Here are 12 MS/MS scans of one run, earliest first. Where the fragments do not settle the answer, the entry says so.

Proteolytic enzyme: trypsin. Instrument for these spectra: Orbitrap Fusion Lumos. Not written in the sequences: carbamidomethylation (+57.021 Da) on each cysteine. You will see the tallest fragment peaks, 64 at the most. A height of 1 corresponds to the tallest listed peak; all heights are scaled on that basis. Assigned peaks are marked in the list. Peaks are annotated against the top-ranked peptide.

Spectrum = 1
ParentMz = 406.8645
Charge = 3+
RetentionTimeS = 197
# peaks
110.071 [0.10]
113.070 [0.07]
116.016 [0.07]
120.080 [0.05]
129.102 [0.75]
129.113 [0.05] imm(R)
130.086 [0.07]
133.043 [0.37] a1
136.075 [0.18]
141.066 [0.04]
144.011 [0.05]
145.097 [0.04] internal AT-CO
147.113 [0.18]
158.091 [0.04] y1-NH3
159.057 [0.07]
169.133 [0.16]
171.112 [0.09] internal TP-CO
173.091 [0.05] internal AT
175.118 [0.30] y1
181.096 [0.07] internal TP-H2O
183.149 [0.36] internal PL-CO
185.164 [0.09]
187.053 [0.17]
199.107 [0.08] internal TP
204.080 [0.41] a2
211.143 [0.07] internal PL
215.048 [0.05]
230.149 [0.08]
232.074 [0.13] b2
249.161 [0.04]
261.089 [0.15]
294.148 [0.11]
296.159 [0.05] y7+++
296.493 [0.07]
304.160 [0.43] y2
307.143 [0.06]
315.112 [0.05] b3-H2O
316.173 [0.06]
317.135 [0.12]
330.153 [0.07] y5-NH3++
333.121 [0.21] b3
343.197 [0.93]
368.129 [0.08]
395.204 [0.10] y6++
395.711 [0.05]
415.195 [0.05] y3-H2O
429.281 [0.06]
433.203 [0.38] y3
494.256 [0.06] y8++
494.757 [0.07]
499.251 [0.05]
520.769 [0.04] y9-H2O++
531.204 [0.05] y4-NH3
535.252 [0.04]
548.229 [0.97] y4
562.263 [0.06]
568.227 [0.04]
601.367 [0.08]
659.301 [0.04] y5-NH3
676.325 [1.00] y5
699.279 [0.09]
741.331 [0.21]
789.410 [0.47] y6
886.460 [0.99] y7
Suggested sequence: CATPLKDEER (confidence 0.99)
Calculated monoisotopic mass: 1217.5710 Da

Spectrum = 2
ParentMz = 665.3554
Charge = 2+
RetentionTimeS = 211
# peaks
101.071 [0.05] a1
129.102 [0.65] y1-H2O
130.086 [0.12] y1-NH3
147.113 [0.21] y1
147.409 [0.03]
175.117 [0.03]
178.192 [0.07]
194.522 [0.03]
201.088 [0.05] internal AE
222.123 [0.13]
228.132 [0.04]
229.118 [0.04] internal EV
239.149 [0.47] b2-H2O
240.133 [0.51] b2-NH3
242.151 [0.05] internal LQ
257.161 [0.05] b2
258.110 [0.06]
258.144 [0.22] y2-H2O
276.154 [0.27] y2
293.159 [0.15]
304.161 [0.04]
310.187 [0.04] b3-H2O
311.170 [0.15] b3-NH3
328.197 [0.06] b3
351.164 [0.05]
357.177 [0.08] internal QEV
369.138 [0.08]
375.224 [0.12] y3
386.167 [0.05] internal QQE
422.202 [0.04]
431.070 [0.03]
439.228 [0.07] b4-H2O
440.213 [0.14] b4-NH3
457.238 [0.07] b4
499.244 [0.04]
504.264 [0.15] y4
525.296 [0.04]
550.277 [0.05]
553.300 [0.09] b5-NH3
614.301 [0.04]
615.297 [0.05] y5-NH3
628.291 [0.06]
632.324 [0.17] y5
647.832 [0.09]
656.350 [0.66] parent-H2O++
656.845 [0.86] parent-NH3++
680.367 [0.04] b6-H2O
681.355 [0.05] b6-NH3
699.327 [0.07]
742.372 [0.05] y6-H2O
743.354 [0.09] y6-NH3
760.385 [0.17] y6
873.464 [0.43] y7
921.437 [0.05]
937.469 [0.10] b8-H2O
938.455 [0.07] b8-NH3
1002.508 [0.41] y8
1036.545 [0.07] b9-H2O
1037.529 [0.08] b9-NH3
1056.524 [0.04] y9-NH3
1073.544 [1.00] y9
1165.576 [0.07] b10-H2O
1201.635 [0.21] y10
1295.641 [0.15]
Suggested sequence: QKAELQQEVEK (confidence 0.99)
Calculated monoisotopic mass: 1328.6936 Da

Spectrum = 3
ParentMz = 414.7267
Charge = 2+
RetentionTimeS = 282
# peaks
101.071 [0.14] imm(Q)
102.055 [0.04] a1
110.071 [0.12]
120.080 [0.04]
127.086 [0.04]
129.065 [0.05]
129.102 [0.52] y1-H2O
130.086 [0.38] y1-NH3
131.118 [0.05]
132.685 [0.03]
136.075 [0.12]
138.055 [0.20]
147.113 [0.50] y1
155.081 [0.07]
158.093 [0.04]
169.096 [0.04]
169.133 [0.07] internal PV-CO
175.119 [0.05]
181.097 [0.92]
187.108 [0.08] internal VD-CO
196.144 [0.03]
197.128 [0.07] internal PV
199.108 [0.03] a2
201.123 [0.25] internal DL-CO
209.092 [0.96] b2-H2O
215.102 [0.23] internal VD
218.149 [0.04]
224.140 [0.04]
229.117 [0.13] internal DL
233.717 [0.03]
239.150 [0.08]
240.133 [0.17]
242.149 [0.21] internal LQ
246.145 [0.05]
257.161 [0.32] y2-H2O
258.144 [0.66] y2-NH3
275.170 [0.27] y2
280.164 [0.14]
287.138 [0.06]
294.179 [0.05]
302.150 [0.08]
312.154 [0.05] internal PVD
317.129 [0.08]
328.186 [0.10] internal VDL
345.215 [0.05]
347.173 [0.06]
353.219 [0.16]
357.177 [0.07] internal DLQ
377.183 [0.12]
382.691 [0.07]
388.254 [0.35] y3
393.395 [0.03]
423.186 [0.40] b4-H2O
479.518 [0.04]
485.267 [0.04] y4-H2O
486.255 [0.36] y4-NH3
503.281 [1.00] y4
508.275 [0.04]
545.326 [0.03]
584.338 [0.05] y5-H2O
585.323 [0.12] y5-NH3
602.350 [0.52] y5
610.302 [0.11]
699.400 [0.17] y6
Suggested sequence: EPVDLQK (confidence 0.99)
Calculated monoisotopic mass: 827.4389 Da

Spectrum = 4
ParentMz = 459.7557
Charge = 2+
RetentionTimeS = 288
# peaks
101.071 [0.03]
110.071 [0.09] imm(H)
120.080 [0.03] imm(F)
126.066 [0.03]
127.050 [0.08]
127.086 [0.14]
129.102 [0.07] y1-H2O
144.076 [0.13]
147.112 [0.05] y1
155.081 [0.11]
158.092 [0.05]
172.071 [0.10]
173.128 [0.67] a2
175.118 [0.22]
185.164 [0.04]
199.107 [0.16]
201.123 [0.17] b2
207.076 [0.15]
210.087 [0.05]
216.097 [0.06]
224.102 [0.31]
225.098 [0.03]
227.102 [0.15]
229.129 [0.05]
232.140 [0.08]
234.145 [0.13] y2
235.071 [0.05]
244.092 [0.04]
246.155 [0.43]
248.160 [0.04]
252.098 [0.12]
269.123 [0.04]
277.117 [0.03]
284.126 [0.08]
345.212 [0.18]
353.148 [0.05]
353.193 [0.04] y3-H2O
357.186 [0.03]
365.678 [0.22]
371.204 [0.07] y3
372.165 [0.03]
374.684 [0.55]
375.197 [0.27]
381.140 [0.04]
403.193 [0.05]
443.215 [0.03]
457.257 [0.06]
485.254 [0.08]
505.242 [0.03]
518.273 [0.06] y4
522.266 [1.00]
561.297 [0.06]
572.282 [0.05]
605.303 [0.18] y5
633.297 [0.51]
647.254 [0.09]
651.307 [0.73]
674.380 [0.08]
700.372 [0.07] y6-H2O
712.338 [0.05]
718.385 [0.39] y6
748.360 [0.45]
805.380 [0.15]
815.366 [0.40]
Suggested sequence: TVISFHSK (confidence 0.99)
Calculated monoisotopic mass: 917.4971 Da

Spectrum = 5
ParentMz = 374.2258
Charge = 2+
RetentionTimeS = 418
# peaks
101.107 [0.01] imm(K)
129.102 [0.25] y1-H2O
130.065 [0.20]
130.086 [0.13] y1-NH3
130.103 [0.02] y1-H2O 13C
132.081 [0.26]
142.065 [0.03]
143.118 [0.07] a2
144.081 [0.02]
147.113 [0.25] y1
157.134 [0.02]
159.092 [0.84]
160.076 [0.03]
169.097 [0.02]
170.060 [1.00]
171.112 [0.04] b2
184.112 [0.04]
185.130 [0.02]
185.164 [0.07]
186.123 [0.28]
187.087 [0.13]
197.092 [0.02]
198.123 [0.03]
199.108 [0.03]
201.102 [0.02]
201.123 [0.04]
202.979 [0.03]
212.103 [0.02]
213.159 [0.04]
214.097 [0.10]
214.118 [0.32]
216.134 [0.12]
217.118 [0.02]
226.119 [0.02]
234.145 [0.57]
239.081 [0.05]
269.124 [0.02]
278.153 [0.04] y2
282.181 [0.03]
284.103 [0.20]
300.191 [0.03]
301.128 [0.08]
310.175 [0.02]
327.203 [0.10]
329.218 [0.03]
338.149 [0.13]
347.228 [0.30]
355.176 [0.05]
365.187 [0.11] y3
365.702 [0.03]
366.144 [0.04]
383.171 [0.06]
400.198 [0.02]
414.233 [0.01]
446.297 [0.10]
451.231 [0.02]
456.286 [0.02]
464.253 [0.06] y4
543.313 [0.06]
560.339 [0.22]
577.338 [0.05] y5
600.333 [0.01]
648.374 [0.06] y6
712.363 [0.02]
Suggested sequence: VAIVSMK (confidence 0.90)
Calculated monoisotopic mass: 746.4360 Da

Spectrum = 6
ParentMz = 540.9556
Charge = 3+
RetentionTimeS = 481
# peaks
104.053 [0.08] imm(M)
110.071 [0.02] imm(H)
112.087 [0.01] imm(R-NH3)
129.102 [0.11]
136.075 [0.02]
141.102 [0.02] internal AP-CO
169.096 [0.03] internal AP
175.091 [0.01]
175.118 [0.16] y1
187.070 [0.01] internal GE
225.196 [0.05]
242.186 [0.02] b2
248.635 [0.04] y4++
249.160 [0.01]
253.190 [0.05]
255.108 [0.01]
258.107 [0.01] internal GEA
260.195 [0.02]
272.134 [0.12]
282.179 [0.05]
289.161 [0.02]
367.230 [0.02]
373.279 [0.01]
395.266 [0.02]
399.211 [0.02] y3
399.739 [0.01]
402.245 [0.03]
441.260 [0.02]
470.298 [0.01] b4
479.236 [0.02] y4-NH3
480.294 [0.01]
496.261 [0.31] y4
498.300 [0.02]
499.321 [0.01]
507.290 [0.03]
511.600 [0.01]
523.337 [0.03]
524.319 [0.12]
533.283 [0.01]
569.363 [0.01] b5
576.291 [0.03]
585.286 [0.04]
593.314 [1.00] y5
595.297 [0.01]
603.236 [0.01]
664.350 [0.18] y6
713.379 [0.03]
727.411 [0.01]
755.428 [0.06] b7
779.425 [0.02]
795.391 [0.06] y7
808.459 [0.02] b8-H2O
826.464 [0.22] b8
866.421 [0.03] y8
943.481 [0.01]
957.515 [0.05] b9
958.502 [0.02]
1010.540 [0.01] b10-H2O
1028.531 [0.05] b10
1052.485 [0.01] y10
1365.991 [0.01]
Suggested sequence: LKLDVGEAMAPPSHR (confidence 0.98)
Calculated monoisotopic mass: 1619.8454 Da

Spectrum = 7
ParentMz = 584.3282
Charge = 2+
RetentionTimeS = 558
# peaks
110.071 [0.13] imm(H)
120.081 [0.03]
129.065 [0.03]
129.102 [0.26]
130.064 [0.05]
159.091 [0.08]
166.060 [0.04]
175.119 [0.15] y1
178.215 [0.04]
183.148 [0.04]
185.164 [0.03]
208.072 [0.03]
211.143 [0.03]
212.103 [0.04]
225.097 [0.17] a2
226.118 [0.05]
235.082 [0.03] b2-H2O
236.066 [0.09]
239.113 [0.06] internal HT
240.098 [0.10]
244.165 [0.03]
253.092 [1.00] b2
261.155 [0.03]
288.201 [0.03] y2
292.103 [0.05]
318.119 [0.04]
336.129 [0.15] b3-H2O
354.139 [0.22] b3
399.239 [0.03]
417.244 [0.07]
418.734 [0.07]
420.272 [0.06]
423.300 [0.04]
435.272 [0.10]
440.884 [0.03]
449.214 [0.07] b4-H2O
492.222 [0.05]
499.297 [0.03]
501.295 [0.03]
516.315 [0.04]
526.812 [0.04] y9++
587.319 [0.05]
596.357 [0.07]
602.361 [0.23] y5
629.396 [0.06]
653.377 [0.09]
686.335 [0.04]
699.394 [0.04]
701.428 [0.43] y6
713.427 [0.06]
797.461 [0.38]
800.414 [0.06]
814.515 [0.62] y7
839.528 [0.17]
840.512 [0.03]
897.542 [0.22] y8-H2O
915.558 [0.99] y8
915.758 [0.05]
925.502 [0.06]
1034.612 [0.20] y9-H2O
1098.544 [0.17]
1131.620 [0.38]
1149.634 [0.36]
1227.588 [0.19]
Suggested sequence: DHTLVNSLIR (confidence 0.99)
Calculated monoisotopic mass: 1166.6408 Da

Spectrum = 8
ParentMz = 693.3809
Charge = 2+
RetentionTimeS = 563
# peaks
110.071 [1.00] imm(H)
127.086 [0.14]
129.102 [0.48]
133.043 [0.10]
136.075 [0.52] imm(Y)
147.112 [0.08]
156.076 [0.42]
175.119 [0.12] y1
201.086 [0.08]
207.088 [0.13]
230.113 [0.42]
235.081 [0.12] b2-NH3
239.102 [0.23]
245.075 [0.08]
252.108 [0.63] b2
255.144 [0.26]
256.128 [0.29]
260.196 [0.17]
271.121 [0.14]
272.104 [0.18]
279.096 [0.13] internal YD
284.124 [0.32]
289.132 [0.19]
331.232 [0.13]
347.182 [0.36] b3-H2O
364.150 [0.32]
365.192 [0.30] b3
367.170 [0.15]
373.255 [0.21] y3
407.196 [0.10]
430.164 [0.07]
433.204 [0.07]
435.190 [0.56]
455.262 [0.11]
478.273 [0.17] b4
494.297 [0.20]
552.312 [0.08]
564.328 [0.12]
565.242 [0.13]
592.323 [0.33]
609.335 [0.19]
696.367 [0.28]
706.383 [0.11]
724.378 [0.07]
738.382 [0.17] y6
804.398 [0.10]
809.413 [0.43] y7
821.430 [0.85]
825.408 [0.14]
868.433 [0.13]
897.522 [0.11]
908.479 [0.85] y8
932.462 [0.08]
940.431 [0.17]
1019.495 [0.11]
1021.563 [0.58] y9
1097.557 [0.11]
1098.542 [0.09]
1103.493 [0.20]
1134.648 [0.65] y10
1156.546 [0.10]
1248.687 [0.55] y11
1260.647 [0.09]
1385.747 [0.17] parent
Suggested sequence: HNLIVASYDVVR (confidence 0.99)
Calculated monoisotopic mass: 1384.7463 Da

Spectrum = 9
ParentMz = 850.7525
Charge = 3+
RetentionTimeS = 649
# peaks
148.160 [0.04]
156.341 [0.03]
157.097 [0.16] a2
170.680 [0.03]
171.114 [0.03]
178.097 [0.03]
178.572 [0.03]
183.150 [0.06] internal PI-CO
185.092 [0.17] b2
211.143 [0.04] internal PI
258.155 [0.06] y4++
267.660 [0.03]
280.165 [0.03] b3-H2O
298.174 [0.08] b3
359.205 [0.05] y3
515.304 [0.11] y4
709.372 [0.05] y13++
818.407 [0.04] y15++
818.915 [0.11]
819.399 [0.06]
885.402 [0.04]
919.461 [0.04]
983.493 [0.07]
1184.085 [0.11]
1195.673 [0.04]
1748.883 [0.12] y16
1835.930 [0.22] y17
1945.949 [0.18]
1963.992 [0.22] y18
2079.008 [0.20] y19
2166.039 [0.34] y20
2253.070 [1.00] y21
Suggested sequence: SPISSDQSLSMTSNTILSADRPSR (confidence 0.90)
Calculated monoisotopic mass: 2549.2391 Da

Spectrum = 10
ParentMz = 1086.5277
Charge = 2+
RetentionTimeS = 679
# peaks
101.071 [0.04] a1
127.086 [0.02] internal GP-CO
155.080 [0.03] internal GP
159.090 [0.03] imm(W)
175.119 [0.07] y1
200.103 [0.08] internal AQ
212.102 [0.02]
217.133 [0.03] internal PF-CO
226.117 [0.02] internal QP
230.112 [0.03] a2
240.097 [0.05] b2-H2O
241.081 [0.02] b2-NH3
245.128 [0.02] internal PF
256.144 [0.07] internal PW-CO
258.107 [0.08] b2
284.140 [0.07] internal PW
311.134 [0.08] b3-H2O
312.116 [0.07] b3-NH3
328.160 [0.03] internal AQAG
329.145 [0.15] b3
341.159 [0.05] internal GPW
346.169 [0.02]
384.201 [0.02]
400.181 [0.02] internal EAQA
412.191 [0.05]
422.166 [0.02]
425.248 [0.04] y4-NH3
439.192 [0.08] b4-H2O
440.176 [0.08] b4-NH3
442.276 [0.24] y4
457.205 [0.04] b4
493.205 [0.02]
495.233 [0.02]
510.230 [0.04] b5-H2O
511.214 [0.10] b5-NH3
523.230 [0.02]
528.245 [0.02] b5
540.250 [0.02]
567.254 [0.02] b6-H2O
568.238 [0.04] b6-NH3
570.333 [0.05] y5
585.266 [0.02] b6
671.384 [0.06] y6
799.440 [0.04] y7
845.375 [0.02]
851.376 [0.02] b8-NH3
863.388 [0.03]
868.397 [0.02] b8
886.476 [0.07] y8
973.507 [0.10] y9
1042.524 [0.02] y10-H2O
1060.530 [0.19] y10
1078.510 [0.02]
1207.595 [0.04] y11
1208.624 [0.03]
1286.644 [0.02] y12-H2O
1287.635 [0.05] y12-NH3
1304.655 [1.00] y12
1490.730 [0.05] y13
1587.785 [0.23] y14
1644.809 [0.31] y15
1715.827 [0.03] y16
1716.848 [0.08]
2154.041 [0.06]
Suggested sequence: QEAQAGPWPFSSSQTQPAVR (confidence 0.99)
Calculated monoisotopic mass: 2171.0396 Da

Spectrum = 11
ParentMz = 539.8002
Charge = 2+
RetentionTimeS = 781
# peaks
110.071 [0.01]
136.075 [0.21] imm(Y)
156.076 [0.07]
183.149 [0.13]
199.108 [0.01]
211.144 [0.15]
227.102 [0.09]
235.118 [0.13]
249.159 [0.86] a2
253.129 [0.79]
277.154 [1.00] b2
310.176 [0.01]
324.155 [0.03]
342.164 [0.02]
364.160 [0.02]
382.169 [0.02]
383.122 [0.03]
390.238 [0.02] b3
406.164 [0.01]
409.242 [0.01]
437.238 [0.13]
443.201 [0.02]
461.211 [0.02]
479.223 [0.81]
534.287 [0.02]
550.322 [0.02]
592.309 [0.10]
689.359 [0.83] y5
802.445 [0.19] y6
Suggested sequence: LYLEWINK (confidence 0.60) / something unlisted (confidence 0.40)

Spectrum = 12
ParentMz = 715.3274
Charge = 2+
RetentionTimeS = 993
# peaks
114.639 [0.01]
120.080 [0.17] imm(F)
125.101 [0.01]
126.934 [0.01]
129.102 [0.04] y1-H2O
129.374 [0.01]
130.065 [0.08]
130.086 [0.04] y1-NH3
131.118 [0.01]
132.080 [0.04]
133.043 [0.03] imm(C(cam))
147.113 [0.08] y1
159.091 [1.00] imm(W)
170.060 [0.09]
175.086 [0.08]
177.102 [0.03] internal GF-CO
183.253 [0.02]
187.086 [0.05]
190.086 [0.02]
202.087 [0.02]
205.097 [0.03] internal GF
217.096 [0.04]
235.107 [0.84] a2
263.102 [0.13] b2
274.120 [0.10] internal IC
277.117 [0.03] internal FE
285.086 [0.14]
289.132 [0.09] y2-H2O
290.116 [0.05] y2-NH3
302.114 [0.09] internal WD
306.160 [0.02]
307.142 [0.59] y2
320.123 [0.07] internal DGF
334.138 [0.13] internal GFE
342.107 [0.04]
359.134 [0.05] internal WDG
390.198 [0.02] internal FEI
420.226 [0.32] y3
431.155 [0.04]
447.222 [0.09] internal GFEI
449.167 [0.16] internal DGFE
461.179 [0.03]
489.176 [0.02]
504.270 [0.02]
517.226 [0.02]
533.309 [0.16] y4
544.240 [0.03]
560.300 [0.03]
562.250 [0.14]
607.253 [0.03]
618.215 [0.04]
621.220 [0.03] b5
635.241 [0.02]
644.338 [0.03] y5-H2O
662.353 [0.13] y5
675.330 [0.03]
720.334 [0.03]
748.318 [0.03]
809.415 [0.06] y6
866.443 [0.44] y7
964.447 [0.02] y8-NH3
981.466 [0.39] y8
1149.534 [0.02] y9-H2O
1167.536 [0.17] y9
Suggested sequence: DFWDGFEIICK (confidence 0.99)
Calculated monoisotopic mass: 1428.6384 Da